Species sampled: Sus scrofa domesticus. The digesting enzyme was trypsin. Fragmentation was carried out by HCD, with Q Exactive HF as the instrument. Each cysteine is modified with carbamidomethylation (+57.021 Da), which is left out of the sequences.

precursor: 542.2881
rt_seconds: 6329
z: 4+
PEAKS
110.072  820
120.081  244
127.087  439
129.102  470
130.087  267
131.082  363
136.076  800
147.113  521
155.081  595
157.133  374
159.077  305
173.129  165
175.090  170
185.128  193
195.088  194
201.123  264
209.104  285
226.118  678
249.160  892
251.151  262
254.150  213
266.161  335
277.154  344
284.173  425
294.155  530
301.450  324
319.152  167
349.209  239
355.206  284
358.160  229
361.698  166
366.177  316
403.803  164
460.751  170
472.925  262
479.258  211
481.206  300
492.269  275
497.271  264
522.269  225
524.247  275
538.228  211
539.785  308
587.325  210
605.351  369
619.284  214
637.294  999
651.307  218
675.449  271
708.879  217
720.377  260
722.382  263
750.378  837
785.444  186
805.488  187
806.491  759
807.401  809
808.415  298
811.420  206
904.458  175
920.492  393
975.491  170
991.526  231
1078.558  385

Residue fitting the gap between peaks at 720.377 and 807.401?
The observed gap, 87.024, agrees with the residue mass of serine (S), 87.032.

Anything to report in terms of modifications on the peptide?
Modifications to report: none.

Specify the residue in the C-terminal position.
K (lysine).

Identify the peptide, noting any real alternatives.
  VGHLDDLPGALSALSDLHAHK (0.99)

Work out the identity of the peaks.
637.294 is b6+; 750.378 is b7+; 110.072 is Imm-H; 807.401 is y7+; 226.118 is internal PGA; 155.081 is internal PG; 294.155 is b3+; 147.113 is y1+; 129.102 is a2+; 127.087 is internal PG-CO; 284.173 is y2+; 920.492 is y8+; 1078.558 is y10+; 157.133 is internal AL-CO; 605.351 is y5+; 131.082 is internal SA-CO; 266.161 is a3+; 366.177 is internal HLD; 539.785 is y10++; 159.077 is internal SA; 481.206 is internal HLDD; 209.104 is internal HA; 355.206 is y3+; 492.269 is y4+; 130.087 is y1-NH3+; 201.123 is internal LS; 497.271 is internal PGALSA; 722.382 is a7+; 251.151 is internal HL; 472.925 is y14+++; 720.377 is y6+; 991.526 is y9+; 522.269 is b5+; 708.879 is y14++; 619.284 is b6-H2O+; 587.325 is y11-H2O++; 195.088 is internal GH; 185.128 is internal AL; 904.458 is b9+; 975.491 is b10+; 460.751 is y8++; 319.152 is b6++; 173.129 is internal LS-CO

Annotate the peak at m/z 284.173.
The peak at m/z 284.173 is assigned to y2+, which represents the last 2 residues (HK), charge 1+.

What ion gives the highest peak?
The identity of the m/z 637.294 peak is b6+: the first 6 residues (VGHLDD), charge 1+.

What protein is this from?
Hemoglobin subunit alpha (HBA, P01965), residues 70 to 90 (other genes whose proteins hold it: 4).

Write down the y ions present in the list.
y1, y2, y3, y4, y5, y6, y7, y8, y9, y10 and y14.